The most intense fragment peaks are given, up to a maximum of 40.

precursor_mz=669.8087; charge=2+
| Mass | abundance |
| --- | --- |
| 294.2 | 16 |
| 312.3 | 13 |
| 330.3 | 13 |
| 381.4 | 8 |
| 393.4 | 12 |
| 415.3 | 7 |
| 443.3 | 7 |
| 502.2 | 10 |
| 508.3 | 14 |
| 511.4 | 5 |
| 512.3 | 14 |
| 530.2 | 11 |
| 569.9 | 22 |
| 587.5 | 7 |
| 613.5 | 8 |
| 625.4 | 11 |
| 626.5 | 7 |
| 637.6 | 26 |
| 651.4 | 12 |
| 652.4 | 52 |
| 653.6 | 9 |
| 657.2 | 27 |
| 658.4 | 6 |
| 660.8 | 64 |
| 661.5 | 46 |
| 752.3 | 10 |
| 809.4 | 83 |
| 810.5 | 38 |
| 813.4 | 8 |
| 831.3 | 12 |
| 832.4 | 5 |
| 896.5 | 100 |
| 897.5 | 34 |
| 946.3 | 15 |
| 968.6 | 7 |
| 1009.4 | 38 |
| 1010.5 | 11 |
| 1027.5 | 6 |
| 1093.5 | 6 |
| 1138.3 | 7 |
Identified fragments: 294.2 [y2]; 312.3 [b3-H2O]; 330.3 [b3]; 393.4 [y3]; 415.3 [a4]; 443.3 [b4]; 502.2 [a5]; 508.3 [y4]; 512.3 [b5-H2O]; 530.2 [b5]; 569.9 [y10++]; 587.5 [b6]; 613.5 [y11++]; 637.6 [y5]; 660.8 [prec-H2O++]; 752.3 [y6]; 809.4 [y7]; 810.5 [y7 isotope]; 813.4 [b8-H2O]; 831.3 [b8]; 832.4 [b8 isotope]; 896.5 [y8]; 897.5 [y8 isotope]; 946.3 [b9]; 1009.4 [y9]; 1010.5 [y9 isotope]; 1027.5 [b10-H2O]
Likeliest peptide: LSELSGDEDVM(+15.99)K (prob. 0.99)
Modifications: oxidation on M11
Molecular formula: C54H91N13O24S
Explained intensity: 75%
Backbone bonds with an ion: 10 of 11
From protein: alpha-L-rhamnosidase (SAMN02745229_01131, A0A1M5WRS6)
Location: 867-878

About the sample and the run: Cleaved with trypsin. Fragmentation mode: CID. The fragment scans are low resolution (about ±0.5 m/z).